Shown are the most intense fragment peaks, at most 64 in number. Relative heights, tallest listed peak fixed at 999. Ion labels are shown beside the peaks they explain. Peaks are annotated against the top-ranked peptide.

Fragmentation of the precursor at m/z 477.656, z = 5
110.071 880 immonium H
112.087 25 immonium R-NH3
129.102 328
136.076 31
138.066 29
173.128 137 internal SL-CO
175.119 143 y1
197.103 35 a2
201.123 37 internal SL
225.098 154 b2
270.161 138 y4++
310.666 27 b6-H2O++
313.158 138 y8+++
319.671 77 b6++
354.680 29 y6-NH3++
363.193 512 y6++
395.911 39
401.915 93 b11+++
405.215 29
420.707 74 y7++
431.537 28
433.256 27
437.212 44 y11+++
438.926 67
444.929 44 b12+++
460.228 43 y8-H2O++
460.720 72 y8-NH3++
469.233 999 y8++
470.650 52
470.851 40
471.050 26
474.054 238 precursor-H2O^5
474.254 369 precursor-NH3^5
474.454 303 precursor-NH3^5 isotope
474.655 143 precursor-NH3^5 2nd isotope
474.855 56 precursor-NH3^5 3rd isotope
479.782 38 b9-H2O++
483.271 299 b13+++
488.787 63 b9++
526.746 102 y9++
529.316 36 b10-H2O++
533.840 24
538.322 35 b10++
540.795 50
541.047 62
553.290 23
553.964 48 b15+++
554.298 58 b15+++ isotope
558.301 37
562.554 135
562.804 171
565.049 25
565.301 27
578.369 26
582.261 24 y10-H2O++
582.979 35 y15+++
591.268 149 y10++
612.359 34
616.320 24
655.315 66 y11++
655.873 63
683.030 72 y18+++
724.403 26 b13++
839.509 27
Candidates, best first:
1. HSLSGRPLKVKEDPDGEHARR | 99%
Modified residues: none
Explained intensity: 80%
Bonds covered: 12 of 20
Protein's organism: Homo sapiens
Observed mass: 2383.244 Da
Order not shown by the fragments: H1-S2, S4-R6, P7-K9, G16-E17, H18-R20

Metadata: The sample originates from Homo sapiens. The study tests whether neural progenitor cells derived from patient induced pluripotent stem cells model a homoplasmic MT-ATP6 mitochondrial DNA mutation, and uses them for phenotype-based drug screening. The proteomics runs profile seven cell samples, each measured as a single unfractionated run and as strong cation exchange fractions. Digestion protease: trypsin. The method of fragmentation was HCD.